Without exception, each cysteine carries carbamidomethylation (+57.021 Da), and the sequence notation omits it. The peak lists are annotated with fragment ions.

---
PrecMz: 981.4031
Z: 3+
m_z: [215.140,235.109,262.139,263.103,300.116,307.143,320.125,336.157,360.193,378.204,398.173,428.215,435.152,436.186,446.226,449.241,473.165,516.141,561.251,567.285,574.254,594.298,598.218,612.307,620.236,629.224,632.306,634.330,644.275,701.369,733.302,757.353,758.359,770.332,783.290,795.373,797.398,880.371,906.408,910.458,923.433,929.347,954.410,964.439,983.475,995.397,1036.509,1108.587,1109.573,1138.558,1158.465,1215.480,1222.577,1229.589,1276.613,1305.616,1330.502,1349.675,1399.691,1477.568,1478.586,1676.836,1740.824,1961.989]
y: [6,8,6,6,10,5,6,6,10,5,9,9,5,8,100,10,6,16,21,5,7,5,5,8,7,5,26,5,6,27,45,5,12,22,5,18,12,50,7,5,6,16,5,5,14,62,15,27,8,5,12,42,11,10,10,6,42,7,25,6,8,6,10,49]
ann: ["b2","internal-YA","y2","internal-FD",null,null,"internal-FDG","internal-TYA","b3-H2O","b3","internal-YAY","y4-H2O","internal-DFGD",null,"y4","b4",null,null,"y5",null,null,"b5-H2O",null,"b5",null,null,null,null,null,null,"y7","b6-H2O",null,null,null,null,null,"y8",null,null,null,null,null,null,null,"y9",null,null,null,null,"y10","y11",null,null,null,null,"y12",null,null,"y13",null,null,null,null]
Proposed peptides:
- LTYAYYFGGDAGDAFDGYDFGDDPSDK (99%)
Modified residues: none
Calculated monoisotopic mass: 2941.1879 Da
Matched intensity: 51%
Protein match: Fgg protein (fgg, Q7ZVG7)
Stretches of unproven order: L1-T2, Y6-A14, G21-D22, P24-S25, D26-K27

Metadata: Source organism: Danio rerio. Digest: trypsin. Instrument for these spectra: Q Exactive HF. Fragment m/z values are singly charged equivalents where a charge could be assigned, and as recorded otherwise.